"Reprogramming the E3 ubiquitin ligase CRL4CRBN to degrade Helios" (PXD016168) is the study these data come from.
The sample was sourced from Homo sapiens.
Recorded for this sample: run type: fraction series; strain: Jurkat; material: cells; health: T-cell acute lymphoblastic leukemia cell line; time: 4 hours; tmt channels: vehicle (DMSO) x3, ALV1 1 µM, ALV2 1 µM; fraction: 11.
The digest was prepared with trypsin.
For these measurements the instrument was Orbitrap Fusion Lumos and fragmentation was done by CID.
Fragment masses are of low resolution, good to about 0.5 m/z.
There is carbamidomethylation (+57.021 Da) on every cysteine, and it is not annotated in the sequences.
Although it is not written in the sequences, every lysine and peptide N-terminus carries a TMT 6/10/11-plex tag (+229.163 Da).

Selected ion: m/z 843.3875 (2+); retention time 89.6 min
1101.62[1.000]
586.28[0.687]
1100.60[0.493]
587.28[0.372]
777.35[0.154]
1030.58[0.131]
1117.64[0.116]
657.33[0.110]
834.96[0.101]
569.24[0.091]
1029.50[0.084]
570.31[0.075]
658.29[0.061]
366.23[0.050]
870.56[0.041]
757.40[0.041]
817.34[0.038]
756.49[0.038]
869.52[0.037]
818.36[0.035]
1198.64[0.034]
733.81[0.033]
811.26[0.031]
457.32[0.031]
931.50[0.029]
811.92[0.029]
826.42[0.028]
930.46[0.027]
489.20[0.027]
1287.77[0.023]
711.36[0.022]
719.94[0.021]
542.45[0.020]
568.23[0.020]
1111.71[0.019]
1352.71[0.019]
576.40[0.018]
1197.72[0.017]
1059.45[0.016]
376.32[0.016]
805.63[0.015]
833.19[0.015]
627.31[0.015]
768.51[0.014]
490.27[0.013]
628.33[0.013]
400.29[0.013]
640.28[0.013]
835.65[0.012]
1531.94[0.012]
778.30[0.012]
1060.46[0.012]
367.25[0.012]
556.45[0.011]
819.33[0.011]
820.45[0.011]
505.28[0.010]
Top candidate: YYAELCAPPGNSD (firm, 99%)
Mods: only the fixed ones; Elemental formula: C71[13C]4H109N16[15N]O25S; Precursor error: -0.1 ppm; Cleavages seen: 5 of 12; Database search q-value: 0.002; From protein: Phosphopentomutase (PGM2, Q96G03); Protein positions: 568-580; Taxon: Homo sapiens; Precursor neutral mass: 1684.760 Da; Cleavage: one end was not made by the enzyme
Marked peaks: 489.20 (y5+) | 569.24 (y6-NH3+) | 586.28 (y6+) | 657.33 (y7+) | 658.29 (y7+ iso1) | 756.49 (b4+) | 817.34 (y8+) | 869.52 (b5+) | 930.46 (y9+) | 1029.50 (b6+) | 1100.60 (b7+)